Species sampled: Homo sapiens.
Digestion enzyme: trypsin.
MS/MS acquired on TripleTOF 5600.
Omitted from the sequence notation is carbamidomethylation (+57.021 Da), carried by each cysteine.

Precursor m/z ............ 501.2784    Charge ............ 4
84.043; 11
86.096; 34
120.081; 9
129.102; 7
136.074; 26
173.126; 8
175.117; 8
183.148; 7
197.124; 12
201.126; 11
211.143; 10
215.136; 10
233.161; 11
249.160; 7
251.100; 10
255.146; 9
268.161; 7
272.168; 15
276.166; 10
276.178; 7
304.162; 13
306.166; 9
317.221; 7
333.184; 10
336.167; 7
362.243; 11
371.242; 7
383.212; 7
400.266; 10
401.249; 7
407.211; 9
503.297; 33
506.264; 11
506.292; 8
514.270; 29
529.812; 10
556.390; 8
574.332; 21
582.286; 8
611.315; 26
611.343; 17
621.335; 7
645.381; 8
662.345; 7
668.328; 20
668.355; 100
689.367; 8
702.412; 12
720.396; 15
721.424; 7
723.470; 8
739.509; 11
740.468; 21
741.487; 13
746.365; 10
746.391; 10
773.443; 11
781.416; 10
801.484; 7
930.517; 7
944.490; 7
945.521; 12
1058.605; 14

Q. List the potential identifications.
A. ITAPTHVPLQYIGPNQPR [0.99]

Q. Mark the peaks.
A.
668.36 → y6
86.10 → imm(L/I)
514.27 → y4
611.32 → y5
136.07 → imm(Y)
611.34 → b11^2
720.40 → b7
272.17 → y2
1058.61 → b10
197.12 → b2-H2O
84.04 → imm(Q-NH3)
215.14 → b2
781.42 → y7
529.81 → b10^2
211.14 → int PL
255.15 → y2-NH3
306.17 → y5^2
175.12 → y1
621.34 → b6
944.49 → y8
268.16 → b3-H2O
336.17 → int PTH
183.15 → int PL-CO

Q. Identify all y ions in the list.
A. y1, y2, y4, y5, y6, y7 and y8.

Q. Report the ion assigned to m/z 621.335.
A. For m/z 621.335, the assignment is b6: the first 6 residues (ITAPTH), charge 1+.